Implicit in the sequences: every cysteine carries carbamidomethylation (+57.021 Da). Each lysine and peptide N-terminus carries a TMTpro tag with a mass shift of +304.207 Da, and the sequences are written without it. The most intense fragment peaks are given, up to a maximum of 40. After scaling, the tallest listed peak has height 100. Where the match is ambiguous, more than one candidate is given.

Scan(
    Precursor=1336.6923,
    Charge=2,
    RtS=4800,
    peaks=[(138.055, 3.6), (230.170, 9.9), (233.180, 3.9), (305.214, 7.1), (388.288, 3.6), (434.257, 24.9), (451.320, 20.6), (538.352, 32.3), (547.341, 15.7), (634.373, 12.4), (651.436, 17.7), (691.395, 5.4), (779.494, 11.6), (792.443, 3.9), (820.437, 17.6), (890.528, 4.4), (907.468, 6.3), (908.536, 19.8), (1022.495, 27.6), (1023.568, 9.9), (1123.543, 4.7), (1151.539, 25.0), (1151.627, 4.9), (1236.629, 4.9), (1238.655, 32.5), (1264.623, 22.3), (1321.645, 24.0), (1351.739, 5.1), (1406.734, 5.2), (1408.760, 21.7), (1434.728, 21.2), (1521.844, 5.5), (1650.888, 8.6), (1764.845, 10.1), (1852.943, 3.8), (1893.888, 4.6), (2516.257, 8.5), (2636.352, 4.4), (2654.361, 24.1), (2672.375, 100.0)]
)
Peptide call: ELSGESDELGISQDEQLSK
Conf.: 99%
Mods: only the fixed ones
Elemental formula: C100[13C]14H188N24[15N]4O44
Theoretical neutral mass: 2671.3685 Da
Error: +0.6 ppm
Intensity explained: 90%
Protein match: SH3 domain-containing kinase-binding protein 1 (Sh3kbp1, Q925Q9)
Position in protein: 154-172
Taxon: Rattus norvegicus
Stretches of unproven order: none
Fragment annotation:
ion	m/z
cleaved tag	305.214
b1	434.257
y1	451.320
y2	538.352
b2	547.341
b3	634.373
y3	651.436
b4	691.395
y4	779.494
a5	792.443
b5	820.437
y5-H2O	890.528
b6	907.468
y5	908.536
b7	1022.495
y6	1023.568
a8	1123.543
b8	1151.539
y7	1151.627
a9	1236.629
y8	1238.655
b9	1264.623
b10	1321.645
y9	1351.739
a11	1406.734
y10	1408.760
b11	1434.728
y11	1521.844
y12	1650.888
b14	1764.845
y14	1852.943
b15	1893.888
p	2672.375

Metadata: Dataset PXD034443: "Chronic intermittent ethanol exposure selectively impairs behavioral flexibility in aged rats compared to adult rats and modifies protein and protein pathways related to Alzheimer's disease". The sample comes from Rattus norvegicus. Recorded for this sample: material: hippocampus; time: young adult (8 weeks old at start); tmt mix: ethanol gavage and water gavage rats; fraction: 9. The digestion used trypsin. The spectra were recorded on Q Exactive HF.